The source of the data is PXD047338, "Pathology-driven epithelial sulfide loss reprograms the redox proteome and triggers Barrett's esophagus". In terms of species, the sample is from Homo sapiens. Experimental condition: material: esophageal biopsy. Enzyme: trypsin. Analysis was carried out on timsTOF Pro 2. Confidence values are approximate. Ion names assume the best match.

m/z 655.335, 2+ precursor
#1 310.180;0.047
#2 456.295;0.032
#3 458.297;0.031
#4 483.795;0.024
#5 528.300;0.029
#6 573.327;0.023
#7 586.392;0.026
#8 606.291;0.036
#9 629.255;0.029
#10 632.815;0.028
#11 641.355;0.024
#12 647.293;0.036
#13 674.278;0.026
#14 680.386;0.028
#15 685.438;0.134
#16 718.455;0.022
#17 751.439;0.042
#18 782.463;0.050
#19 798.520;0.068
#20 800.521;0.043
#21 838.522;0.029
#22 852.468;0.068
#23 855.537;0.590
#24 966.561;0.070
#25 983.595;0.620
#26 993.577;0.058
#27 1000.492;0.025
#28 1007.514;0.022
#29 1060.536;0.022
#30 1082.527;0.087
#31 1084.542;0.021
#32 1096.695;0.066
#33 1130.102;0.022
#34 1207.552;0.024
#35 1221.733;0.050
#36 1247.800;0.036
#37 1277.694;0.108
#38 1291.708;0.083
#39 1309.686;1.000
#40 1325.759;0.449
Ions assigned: y(2) (310.180), y(5) (680.386), y(6) (751.439), y(7) (852.468), y(9) (1082.527), b(9) (1000.492)
Matches: {"LNDDTALKEYK": 0.70, "other": 0.30}